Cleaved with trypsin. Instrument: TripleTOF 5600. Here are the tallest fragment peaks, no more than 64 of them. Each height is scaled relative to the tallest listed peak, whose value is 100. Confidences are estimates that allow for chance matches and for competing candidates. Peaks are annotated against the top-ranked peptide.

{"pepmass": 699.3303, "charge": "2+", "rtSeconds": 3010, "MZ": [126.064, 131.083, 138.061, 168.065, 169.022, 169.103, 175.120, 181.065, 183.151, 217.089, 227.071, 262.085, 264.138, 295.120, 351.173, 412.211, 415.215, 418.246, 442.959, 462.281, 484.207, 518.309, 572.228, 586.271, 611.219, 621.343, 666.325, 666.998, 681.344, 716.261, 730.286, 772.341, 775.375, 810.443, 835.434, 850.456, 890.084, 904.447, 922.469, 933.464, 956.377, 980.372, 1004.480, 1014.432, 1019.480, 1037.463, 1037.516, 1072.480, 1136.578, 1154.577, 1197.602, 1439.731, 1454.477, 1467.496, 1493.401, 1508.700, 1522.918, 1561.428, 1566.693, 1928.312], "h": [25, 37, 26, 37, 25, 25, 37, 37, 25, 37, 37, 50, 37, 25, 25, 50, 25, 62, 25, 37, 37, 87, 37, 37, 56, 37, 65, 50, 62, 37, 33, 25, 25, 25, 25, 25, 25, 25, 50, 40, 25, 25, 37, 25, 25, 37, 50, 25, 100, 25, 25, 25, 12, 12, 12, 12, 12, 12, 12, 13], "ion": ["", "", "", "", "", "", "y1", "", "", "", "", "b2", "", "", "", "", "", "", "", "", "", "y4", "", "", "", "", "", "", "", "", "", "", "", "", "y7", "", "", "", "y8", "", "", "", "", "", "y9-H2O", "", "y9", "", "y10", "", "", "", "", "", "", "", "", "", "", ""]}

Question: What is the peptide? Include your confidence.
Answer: NM[Oxidation]VDSMSVPVFR
Match probability: 0.99

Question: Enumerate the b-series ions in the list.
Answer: b2.

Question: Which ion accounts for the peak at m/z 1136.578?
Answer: What appears at m/z 1136.578 is y10, namely the last 10 residues (VDSMSVPVFR), charge 1+.

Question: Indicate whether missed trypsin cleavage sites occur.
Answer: No missed sites.

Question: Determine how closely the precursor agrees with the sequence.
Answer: The calculated m/z equals 699.3312; accordingly, the error equals -1.3 ppm.